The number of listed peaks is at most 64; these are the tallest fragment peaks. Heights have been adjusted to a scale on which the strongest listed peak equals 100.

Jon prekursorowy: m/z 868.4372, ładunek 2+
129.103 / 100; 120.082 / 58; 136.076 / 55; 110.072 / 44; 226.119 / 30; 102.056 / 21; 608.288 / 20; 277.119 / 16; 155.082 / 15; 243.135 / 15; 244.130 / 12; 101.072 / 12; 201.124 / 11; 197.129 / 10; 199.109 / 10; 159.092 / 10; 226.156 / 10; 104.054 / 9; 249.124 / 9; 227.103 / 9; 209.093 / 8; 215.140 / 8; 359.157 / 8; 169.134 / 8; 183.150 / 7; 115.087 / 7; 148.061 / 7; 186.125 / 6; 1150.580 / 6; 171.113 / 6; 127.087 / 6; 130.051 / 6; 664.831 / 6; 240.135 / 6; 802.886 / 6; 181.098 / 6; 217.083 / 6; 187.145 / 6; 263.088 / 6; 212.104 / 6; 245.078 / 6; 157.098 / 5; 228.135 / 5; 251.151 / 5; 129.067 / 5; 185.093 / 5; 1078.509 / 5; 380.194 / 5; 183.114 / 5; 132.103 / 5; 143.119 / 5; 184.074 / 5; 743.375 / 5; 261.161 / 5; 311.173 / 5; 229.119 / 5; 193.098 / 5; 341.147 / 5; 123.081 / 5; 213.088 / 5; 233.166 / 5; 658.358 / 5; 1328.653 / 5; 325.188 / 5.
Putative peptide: DKDNLSYIEHIFEI [near certain]
Formula: C79H118N18O26
Calculated monoisotopic mass: 1734.8465 Da
Matched intensity: 52%
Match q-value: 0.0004
Neutral mass: 1734.860 Da
Identified fragments: {"imm(F)": 120.082, "imm(Y)": 136.076, "imm(H)": 110.072, "b2-H2O": 226.119, "imm(E)": 102.056, "b10++": 608.288, "FE internal": 277.119, "y2-H2O": 243.135, "b2": 244.130, "LS internal": 201.124, "FE-CO internal": 249.124, "b2-NH3": 227.103, "b3": 359.157, "y9": 1150.580, "b11++": 664.831, "b13++": 802.886, "NL internal": 228.135, "HI internal": 251.151, "b9": 1078.509, "IEH internal": 380.194, "LS-H2O internal": 183.114, "y1": 132.103, "IF internal": 261.161, "b3-H2O": 341.147, "IF-CO internal": 233.166, "y5": 658.358, "b11": 1328.653}

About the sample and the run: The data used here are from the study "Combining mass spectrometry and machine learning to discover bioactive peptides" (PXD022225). The specimen is from Mus musculus. Conditions of this sample: material: brain; strain: C57BL/KS; genotype: Lepr db/+; health: lean control; time: age 15 weeks. Protease digestion: not performed. Ions fragmented via HCD.